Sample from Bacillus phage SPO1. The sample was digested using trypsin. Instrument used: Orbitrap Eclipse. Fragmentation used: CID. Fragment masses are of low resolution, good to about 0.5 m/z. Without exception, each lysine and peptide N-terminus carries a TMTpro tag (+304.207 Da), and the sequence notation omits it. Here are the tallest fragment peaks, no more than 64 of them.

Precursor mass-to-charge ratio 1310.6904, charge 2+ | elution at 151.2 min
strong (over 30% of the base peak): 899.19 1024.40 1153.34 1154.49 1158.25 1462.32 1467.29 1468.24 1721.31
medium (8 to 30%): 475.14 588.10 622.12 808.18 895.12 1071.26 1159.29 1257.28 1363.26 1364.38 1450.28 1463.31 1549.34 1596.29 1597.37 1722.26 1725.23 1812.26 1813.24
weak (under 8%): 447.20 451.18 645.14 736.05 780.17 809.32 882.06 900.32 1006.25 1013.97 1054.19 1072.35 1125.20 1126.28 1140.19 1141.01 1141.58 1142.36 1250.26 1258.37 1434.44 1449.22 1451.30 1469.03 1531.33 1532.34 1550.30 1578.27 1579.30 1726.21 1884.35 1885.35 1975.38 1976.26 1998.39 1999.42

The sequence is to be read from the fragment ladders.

A precursor at m/z 1310.6904 with charge 2+ means a neutral mass of 2619.366 Da.

y-ion series, C-terminus onward, starting at 19.018 (water plus a proton):
y1 451.18: +432.16 = K(+304.21)
y3 622.12: +170.94 = a gap, perhaps G + N
y4 736.05: +113.93 = N
y5 899.19: +163.14 = Y
y7 1071.26: +172.07 = a gap, perhaps A + T, or D + G
y8 1158.25: +86.99 = S
y9 1257.28: +99.03 = V
y11 1467.29: +210.01 = a gap, perhaps L/I + P
Delta (MH+ - last y): 1153.08 = residues not identified by this step

b ions read from the N-terminal end; the starting point is a proton (1.007):
b2 475.14: +474.13 = a gap, perhaps A + V, or G + L/I, after taking off the terminal +304.21
b3 588.10: +112.96 = L/I
b4 645.14: +57.04 = G
b5 808.18: +163.04 = Y
b6 895.12: +86.94 = S
b7 1024.40: +129.28 = E
b8 1153.34: +128.94 = E
b9 1250.26: +96.92 = P
b10 1363.26: +113.00 = L/I
b11 1462.32: +99.06 = V
b12 1549.34: +87.02 = S

Putting the steps together: <474.13>LGYSEEPLVS<172.07>YN<170.94>K. This is not a full sequence. Leu and Ile weigh the same, so both are written L.

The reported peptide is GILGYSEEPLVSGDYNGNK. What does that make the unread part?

(+304.21)-GI accounts for the 474.13 gap (calc. 474.313).
GD accounts for the 172.07 gap (calc. 172.048).
GN accounts for the 170.94 gap (calc. 171.064).
Calculated mass 2619.368 Da; observed 2619.366 Da.

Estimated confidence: near certain
Peak labels:
447.20 a2
451.18 y1
475.14 b2
588.10 b3
622.12 y3
645.14 b4
736.05 y4
780.17 a5
808.18 b5
809.32 b5 M+1
882.06 y5-NH3
895.12 b6
899.19 y5
900.32 y5 M+1
1006.25 b7-H2O
1024.40 b7
1054.19 y7-NH3
1071.26 y7
1072.35 y7 M+1
1125.20 a8
1140.19 y8-H2O
1153.34 b8
1154.49 b8 M+1
1158.25 y8
1159.29 y8 M+1
1250.26 b9
1257.28 y9
1258.37 y9 M+1
1363.26 b10
1364.38 b10 M+1
1434.44 a11
1462.32 b11
1463.31 b11 M+1
1467.29 y11
1468.24 y11 M+1
1549.34 b12
1550.30 b12 M+1